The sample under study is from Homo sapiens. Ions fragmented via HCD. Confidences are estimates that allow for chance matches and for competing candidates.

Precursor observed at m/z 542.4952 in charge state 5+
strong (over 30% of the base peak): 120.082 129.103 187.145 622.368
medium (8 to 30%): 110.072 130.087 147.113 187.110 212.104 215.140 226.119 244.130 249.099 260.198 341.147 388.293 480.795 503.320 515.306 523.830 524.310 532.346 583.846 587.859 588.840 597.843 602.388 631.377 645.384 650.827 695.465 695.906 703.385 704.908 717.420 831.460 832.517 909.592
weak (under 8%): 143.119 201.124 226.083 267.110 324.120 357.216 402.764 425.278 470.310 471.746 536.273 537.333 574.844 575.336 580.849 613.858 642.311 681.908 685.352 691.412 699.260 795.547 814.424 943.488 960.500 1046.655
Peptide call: LVEKILVNHQSFPNEENDVDKIK
Estimated probability: 99%
Elemental formula: C120H194N32O39
Monoisotopic mass: 2707.4181 Da
Mass error: +7.9 ppm
Share of listed intensity explained: 57%
Protein match: Ras-related protein Rab-32 (RAB32, Q13637)
Taxon: Homo sapiens
Order taken from the database: L1-K4, I5-V7, P13-E15
Interpreted peaks:
110.072 → imm H
120.082 → imm F
129.103 → y1-H2O+
130.087 → y1-NH3+
147.113 → y1+
212.104 → int(PN)
244.130 → int(DK)
260.198 → y2+
341.147 → int(PNE)
357.216 → int(VEK)
388.293 → y3+
470.310 → b4+
471.746 → y8-H2O++
503.320 → y4+
515.306 → b9-NH3++
523.830 → b9++
536.273 → y9-H2O++
587.859 → b10++
602.388 → y5+
622.368 → b11-H2O++
631.377 → b11++
642.311 → y11-NH3++
650.827 → y11++
695.906 → b12-H2O++
699.260 → int(PNEEND)
704.908 → b12++
717.420 → y6+
795.547 → b7+
814.424 → y7-NH3+
831.460 → y7+
909.592 → b8+
943.488 → y8-NH3+
960.500 → y8+
1046.655 → b9+